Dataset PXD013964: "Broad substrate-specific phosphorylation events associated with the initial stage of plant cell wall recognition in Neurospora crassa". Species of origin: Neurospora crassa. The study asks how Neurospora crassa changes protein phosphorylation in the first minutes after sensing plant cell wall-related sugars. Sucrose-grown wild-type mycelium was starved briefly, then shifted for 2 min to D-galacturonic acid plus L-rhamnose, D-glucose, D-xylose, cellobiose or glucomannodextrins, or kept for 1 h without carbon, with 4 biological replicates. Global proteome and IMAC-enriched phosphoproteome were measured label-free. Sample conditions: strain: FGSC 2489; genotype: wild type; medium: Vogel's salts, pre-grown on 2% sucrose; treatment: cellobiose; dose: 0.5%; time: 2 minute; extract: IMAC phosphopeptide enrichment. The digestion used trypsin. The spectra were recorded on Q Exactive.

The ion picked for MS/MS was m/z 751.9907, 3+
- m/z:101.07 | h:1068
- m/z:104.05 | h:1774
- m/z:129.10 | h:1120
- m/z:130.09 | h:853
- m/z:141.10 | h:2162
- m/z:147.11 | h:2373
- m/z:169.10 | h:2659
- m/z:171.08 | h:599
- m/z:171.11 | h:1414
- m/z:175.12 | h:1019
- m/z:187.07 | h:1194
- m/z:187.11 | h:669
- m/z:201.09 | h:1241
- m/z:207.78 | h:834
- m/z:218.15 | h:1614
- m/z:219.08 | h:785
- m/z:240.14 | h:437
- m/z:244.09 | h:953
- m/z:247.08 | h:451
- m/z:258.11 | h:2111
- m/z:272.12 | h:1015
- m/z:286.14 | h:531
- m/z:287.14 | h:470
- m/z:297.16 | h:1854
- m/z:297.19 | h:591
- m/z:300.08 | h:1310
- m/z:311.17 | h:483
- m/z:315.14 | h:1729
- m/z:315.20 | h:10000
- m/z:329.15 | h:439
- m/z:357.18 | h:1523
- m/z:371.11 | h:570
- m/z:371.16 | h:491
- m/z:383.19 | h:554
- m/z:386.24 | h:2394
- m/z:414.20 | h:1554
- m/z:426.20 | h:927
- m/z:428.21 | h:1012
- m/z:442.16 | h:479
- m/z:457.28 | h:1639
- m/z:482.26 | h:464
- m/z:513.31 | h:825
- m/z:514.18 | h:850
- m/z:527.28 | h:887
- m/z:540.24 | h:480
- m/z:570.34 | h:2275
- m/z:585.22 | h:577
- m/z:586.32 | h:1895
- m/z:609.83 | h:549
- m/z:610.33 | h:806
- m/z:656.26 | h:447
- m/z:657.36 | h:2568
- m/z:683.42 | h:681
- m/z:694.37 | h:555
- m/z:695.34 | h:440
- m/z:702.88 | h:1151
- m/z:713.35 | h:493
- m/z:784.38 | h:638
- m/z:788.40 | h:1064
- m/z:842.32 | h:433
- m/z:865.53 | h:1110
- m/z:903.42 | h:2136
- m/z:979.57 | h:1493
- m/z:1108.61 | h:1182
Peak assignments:
y3	315.20
internal AP	169.10
y7	657.36
y4	386.24
y1	147.11
internal AP-CO	141.10
y9	903.42
internal ADA	258.11
y6	586.32
immonium M	104.05
y5	457.28
y2	218.15
b4	357.18
b2	171.11
internal EA	201.09
internal AD	187.07
y1-H2O	129.10
y8	788.40
internal EAA	272.12
b5	428.21
internal GAD	244.09
b6	527.28
y1-NH3	130.09
internal DM-CO	219.08
b9	784.38
y3-H2O	297.19
internal DAV	286.14
b8	713.35
internal AAPA	311.17
internal DM	247.08
b8-H2O	695.34
internal GEAA	329.15
internal AAP	240.14
Proposed peptide: IGADAVGEAADS[+79.9663]DVDMAEAAPAK
Chance of being right: 99%
Mods: phosphorylation on S12 | Formula: C89H145N24O40PS | Calculated mass: 2252.9508 Da | Share of listed intensity explained: 65% | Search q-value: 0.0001 | Organism: Neurospora crassa | Observed mass: 2252.950 Da | Order taken from the database: I1-G2, A3-D4, G7-E8, A10-V14